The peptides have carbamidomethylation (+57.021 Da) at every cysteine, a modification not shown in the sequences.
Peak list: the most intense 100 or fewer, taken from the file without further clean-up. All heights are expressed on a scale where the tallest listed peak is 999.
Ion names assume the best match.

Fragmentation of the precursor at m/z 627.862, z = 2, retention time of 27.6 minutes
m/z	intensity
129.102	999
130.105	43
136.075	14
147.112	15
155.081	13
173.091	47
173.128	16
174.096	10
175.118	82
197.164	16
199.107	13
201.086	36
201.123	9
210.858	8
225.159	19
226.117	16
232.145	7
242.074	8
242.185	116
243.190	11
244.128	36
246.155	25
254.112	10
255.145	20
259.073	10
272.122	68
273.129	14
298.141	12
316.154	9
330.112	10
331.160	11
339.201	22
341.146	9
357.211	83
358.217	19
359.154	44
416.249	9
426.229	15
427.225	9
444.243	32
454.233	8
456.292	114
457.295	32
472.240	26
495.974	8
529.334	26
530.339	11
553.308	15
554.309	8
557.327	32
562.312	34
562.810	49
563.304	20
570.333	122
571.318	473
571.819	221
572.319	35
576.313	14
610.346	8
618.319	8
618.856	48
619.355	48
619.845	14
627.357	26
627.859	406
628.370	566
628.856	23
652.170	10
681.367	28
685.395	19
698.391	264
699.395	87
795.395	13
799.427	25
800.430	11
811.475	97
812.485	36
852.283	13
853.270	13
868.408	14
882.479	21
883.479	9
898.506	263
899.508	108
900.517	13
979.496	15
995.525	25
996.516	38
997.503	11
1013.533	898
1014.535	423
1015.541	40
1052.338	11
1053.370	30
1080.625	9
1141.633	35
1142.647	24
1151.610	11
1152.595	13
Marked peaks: 175.118 = y1, 246.155 = y2, 456.292 = y4, 570.333 = y5, 698.391 = y6, 811.475 = y7, 898.506 = y8, 1013.533 = y9, 1141.633 = y10, 571.318 = y10²⁺, 242.185 = b2, 357.211 = b3, 444.243 = b4, 557.327 = b5, 799.427 = b7, 553.308 = y5-NH3, 681.367 = y6-NH3, 995.525 = y9-H2O, 996.516 = y9-NH3, 562.312 = y10-H2O²⁺, 225.159 = b2-NH3, 339.201 = b3-H2O, 426.229 = b4-H2O, 416.249 = a4, 529.334 = a5, 618.856 = p-H2O²⁺, 627.859 = p²⁺, 173.128 = int SI-CO, 201.123 = int SI, 244.128 = int KD, 331.160 = int KDS, 243.190 = b2 iso1, 358.217 = b3 iso1, 457.295 = y4 iso1, 530.339 = a5 iso1, 554.309 = y5-NH3 iso1, 571.819 = y10²⁺ iso1, 572.319 = y10²⁺ iso2, 619.355 = p-H2O²⁺ iso1, 699.395 = y6 iso1, 800.430 = b7 iso1, 812.485 = y7 iso1, 899.508 = y8 iso1, 900.517 = y8 iso2, 1014.535 = y9 iso1, 1015.541 = y9 iso2
Best candidate: IKDSIQNPLAR
Chance of being right: 99%
Mods: none
Elemental formula: C54H95N17O17
Calculated mass: 1253.7092 Da
Explained intensity: 65%
Bonds covered: 9 of 10
Species: Caenorhabditis elegans
Precursor neutral mass: 1253.709 Da

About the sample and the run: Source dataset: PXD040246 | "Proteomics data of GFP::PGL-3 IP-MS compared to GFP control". Source species: Caenorhabditis elegans. Experimental condition: material: embryos; treatment: heat stress (26 °C); extract: GFP-Trap immunoprecipitation. Cleaved with trypsin. Setup: Orbitrap Exploris 480, HCD.